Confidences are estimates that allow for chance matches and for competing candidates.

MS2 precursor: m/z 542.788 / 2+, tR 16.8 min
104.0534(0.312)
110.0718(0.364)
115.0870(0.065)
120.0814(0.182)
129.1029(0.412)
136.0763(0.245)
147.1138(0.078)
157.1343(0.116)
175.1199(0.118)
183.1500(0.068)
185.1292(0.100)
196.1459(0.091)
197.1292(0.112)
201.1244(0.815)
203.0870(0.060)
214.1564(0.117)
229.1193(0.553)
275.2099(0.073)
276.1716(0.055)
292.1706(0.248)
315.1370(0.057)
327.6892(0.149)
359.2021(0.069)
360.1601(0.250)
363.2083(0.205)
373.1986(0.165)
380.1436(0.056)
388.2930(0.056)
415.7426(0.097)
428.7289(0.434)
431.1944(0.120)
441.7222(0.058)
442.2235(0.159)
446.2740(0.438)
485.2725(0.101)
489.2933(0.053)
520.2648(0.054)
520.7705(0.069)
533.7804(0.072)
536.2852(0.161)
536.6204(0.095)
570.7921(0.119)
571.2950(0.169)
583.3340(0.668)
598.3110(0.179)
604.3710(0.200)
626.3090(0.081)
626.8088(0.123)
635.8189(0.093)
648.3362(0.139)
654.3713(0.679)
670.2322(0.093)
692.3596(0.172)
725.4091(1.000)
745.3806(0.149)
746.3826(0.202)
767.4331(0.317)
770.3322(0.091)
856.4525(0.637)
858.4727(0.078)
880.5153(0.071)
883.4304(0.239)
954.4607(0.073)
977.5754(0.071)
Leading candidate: DLMAAHGLTR
ID confidence: 99%
Modifications: none
Intensity explained: 57%
Bond coverage: 8 of 9
Neutral mass: 1083.561 Da
Order taken from the database: G7-L8
Peak annotations: immonium M = 104.0534, immonium H = 110.0718, y1 = 175.1199, a2 = 201.1244, internal MA = 203.0870, b2 = 229.1193, y2 = 276.1716, y5++ = 292.1706, y6++ = 327.6892, b3 = 360.1601, y7++ = 363.2083, y8++ = 428.7289, b4 = 431.1944, y4 = 446.2740, y9++ = 485.2725, precursor-H2O++ = 533.7804, y5 = 583.3340, y6 = 654.3713, y7 = 725.4091, y8 = 856.4525

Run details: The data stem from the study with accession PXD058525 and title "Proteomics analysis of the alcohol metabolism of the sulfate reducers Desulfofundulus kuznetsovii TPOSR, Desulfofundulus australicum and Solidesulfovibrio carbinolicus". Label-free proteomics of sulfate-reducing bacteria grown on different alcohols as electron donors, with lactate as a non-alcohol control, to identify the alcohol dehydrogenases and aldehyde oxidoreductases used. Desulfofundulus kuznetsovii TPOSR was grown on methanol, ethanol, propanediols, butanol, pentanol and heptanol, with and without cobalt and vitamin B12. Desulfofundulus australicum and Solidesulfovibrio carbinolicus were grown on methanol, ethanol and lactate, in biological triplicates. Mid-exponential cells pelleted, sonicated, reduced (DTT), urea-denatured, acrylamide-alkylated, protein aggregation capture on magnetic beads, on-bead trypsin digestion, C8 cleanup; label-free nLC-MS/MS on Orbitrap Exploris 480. Conditions of this sample: material: cells; genotype: wild type; treatment: electron donor: ethanol; dose: 20 mM; medium: sulfate basal medium with cobalt and vitamin B12; time: mid-exponential phase. The enzyme used for digestion was trypsin. Tandem mass spectra were obtained on Orbitrap Exploris 480 by means of HCD fragmentation.